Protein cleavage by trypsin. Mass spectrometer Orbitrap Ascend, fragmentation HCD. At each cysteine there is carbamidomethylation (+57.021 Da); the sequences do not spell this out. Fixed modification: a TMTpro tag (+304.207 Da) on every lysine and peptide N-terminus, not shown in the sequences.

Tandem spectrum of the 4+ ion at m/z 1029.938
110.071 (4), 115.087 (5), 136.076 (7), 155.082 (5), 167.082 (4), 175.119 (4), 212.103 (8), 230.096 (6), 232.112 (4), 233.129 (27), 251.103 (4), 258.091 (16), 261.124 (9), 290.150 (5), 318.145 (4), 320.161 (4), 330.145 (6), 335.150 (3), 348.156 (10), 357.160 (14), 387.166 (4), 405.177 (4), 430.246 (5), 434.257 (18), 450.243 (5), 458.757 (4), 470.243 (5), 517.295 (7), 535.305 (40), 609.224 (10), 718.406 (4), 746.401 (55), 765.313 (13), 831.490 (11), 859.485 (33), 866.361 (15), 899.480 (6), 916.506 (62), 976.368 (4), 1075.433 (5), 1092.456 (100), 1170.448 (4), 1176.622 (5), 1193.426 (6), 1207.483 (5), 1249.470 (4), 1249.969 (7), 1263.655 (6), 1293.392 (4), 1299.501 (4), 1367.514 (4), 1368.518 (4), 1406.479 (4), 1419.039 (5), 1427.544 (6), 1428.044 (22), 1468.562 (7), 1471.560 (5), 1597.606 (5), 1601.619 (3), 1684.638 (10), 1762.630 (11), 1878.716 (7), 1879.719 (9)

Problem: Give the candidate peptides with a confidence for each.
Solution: ETPNLGPYSPCVLCACN(+0.98)GHSETCDPETGVCNCR
Posterior probability: 95%
Alternative assignments: none

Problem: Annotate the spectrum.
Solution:
ion	m/z
H immonium	110.071
Y immonium	136.076
int GP	155.082
y1	175.119
int PN	212.103
int PC-28	230.096
int PY-28	233.129
int YS	251.103
int PC	258.091
int PY	261.124
int GPY	318.145
int PYS-18	330.145
y2	335.150
int PYS	348.156
int PCV	357.160
int GPYS	405.177
b1	434.257
int PCVL	470.243
b2-18	517.295
b2	535.305
y4	609.224
a4	718.406
b4	746.401
y6	765.313
a5	831.490
b5	859.485
y7	866.361
b6-17	899.480
b6	916.506
y9-17	1075.433
y9	1092.456
b8	1176.622
y10	1207.483
y21^2	1249.470
y21^2 isotope	1249.969
b9	1263.655
y11	1367.514
y11 isotope	1368.518
y24-17^2	1419.039
y24^2	1427.544
y12	1468.562
y13	1597.606
y14	1684.638
y16	1878.716
y16 isotope	1879.719

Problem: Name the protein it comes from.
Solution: Laminin subunit gamma-1 (LAMC1, P11047), residues 711 to 743.